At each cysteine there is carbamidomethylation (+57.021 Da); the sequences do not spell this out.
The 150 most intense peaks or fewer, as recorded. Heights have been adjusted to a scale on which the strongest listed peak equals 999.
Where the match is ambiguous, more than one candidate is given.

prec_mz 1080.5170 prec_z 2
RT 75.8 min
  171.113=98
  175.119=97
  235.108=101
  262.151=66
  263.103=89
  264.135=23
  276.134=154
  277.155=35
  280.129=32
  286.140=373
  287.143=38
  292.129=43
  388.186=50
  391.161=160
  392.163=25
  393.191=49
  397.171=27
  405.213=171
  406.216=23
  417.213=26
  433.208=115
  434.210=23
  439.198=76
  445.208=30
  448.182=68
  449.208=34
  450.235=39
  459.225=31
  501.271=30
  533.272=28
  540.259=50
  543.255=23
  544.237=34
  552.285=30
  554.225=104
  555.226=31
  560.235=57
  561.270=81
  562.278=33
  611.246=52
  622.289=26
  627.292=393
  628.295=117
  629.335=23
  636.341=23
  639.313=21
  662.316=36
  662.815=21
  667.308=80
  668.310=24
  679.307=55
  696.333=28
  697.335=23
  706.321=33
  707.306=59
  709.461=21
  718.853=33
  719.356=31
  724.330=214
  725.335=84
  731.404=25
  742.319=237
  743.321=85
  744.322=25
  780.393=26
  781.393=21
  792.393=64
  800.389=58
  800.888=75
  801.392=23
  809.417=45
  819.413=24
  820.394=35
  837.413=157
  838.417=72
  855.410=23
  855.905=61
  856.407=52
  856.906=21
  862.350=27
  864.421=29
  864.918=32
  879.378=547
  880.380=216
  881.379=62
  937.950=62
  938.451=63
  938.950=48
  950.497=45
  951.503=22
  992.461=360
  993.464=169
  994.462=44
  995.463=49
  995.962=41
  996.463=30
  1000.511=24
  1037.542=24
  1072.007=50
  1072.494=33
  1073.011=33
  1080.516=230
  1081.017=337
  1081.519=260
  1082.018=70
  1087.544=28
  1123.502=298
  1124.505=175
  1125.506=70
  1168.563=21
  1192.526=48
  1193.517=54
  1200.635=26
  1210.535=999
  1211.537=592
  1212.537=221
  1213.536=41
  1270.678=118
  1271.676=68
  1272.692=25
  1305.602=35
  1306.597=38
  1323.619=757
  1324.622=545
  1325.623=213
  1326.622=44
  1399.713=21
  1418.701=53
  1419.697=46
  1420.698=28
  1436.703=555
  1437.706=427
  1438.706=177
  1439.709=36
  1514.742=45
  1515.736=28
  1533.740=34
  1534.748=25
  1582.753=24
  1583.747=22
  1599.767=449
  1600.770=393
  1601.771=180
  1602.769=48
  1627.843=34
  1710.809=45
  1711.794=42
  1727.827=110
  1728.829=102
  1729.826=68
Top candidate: GIDFQYLLSMIHDSFMSR [confident]
Mods: none | Chemical formula: C97H146N24O28S2 | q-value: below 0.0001 | Source protein: Phosphoribulokinase, plasmid (cfxP, P19924) | Taxon: Cupriavidus necator | Order not shown by the fragments: G1-I2
Peaks accounted for:
m/z 171.113: b2
m/z 175.119: y1
m/z 235.108: internal SF
m/z 262.151: y2
m/z 263.103: internal DF
m/z 264.135: internal QY-CO
m/z 276.134: internal FQ
m/z 277.155: internal YL
m/z 286.140: b3
m/z 287.143: b3 13C
m/z 292.129: internal QY
m/z 391.161: internal DFQ
m/z 392.163: internal DFQ 13C
m/z 393.191: y3
m/z 405.213: a4
m/z 406.216: a4 13C
m/z 433.208: b4
m/z 434.210: b4 13C
m/z 439.198: internal FQY
m/z 533.272: a5
m/z 540.259: y4
m/z 543.255: b5-H2O
m/z 544.237: b5-NH3
m/z 552.285: internal FQYL
m/z 554.225: internal DFQY
m/z 555.226: internal DFQY 13C
m/z 561.270: b5
m/z 562.278: b5 13C
m/z 627.292: y5
m/z 628.295: y5 13C
m/z 662.316: y11^2
m/z 662.815: y11^2 13C
m/z 696.333: a6
m/z 697.335: a6 13C
m/z 706.321: b6-H2O
m/z 707.306: b6-NH3
m/z 718.853: y12^2
m/z 719.356: y12^2 13C
m/z 724.330: b6
m/z 725.335: b6 13C
m/z 742.319: y6
m/z 743.321: y6 13C
m/z 744.322: y6 13C2
m/z 800.389: y13^2
m/z 800.888: y13^2 13C
m/z 801.392: y13^2 13C2
m/z 809.417: a7
m/z 820.394: b7-NH3
m/z 837.413: b7
m/z 838.417: b7 13C
m/z 855.410: y14-H2O^2
m/z 855.905: y14-NH3^2
m/z 856.407: y14-NH3^2 13C
m/z 856.906: y14-NH3^2 13C2
m/z 862.350: y7-NH3
m/z 864.421: y14^2
m/z 864.918: y14^2 13C
m/z 879.378: y7
m/z 880.380: y7 13C
m/z 881.379: y7 13C2
m/z 937.950: y15^2
m/z 938.451: y15^2 13C
m/z 938.950: y15^2 13C2
m/z 950.497: b8
m/z 951.503: b8 13C
m/z 992.461: y8
m/z 993.464: y8 13C
m/z 994.462: y8 13C2
m/z 995.463: y16^2
m/z 995.962: y16^2 13C
m/z 996.463: y16^2 13C2
m/z 1072.007: precursor-NH3^2
m/z 1080.516: precursor^2
m/z 1081.017: precursor^2 13C
m/z 1081.519: precursor^2 13C2
m/z 1082.018: precursor^2 13C3
m/z 1123.502: y9
m/z 1124.505: y9 13C
m/z 1125.506: y9 13C2
m/z 1168.563: b10
m/z 1192.526: y10-H2O
m/z 1193.517: y10-NH3
m/z 1210.535: y10
m/z 1211.537: y10 13C
m/z 1212.537: y10 13C2
m/z 1213.536: y10 13C3
m/z 1305.602: y11-H2O
m/z 1306.597: y11-NH3
m/z 1323.619: y11
m/z 1324.622: y11 13C
m/z 1325.623: y11 13C2
m/z 1326.622: y11 13C3
m/z 1418.701: b12
m/z 1419.697: b12 13C
m/z 1420.698: b12 13C2
m/z 1436.703: y12
m/z 1437.706: y12 13C
m/z 1438.706: y12 13C2
m/z 1439.709: y12 13C3
m/z 1533.740: b13
m/z 1534.748: b13 13C
m/z 1582.753: y13-NH3
m/z 1583.747: y13-NH3 13C
m/z 1599.767: y13
m/z 1600.770: y13 13C
m/z 1601.771: y13 13C2
m/z 1602.769: y13 13C3
m/z 1710.809: y14-NH3
m/z 1727.827: y14
m/z 1728.829: y14 13C
m/z 1729.826: y14 13C2

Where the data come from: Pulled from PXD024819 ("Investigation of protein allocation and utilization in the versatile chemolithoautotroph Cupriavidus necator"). Material from Cupriavidus necator H16 was analysed. Proteolysis was carried out with trypsin. Which instrument and fragmentation? Q Exactive HF and HCD.